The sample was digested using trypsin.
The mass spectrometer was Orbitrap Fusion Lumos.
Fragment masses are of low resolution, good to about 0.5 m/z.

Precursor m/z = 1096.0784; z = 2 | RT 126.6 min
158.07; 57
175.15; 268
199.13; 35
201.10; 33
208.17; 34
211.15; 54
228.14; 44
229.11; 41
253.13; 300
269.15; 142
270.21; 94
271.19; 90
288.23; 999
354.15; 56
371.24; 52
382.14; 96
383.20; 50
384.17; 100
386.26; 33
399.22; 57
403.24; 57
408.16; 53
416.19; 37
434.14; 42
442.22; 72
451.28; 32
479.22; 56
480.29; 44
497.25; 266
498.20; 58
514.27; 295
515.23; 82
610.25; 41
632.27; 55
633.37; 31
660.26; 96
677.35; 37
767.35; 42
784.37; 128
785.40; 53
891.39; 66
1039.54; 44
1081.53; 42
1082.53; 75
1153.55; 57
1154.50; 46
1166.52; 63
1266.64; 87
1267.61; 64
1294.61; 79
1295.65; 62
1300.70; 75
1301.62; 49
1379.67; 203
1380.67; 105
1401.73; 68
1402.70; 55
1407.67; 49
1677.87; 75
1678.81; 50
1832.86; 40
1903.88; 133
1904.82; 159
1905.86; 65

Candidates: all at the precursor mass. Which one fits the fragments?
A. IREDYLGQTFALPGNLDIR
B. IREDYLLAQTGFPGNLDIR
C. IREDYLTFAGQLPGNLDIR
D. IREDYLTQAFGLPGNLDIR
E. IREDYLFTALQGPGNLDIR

C
Totals of matched b and y ions: 14 for A, 13 for B, 19 for C, 16 for D and 15 for E.

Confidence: 99%
What each peak is:
y1-17 158.07
y1 175.15
b2-17 253.13
y2 288.23
a3 371.24
b3-17 382.14
y3-17 386.26
b3 399.22
y3 403.24
b4-17 497.25
b4 514.27
b4 13C 515.23
b5-17 660.26
b5 677.35
y7-17 767.35
y7 784.37
y7 13C 785.40
b7 891.39
y18(2+) 1039.54
a9 1081.53
y10 1082.53
y11 1153.55
y11 13C 1154.50
b10 1166.52
a11 1266.64
b11 1294.61
b11 13C 1295.65
y12 1300.70
y12 13C 1301.62
a12 1379.67
y13 1401.73
y13 13C 1402.70
b12 1407.67
y15 1677.87
y15 13C 1678.81
b17 1903.88
b17 13C 1904.82